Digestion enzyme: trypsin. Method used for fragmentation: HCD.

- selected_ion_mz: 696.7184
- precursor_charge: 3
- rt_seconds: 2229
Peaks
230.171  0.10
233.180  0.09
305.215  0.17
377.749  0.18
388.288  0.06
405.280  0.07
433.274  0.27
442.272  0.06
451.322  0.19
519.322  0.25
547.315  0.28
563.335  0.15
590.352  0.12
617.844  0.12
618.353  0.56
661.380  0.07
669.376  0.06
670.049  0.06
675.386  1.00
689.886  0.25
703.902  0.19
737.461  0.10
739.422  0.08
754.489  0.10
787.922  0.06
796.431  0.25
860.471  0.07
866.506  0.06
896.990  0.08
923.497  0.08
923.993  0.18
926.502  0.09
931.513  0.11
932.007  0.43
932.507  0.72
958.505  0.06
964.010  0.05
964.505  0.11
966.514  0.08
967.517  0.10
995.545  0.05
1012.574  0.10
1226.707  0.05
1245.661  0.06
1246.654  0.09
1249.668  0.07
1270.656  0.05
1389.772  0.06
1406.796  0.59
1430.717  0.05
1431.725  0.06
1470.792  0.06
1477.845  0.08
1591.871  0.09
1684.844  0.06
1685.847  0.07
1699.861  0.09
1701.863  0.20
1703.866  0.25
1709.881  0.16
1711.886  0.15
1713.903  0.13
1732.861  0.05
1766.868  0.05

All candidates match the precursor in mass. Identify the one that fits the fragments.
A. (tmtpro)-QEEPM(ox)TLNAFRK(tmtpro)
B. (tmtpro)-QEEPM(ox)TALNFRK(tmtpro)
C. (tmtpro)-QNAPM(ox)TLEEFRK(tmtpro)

The peptide is (tmtpro)-QNAPM(ox)TLEEFRK(tmtpro) (C).

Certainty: 99%
Annotated peaks:
y1: 451.32
y3: 754.49
y3++: 377.75
y4++: 442.27
y5: 1012.57
y6++: 563.34
y7: 1226.71
y9: 1470.79
b1: 433.27
b2: 547.32
b3: 618.35
y3-NH3: 737.46
y4-NH3: 866.51
y5-NH3: 995.55
y9-CH4SO: 1406.80
y11-CH4SO: 1591.87
b9-CH4SO: 1270.66
a1: 405.28
a2: 519.32
a3: 590.35
precursor-CH4SO+++: 675.39
tag ion: 305.22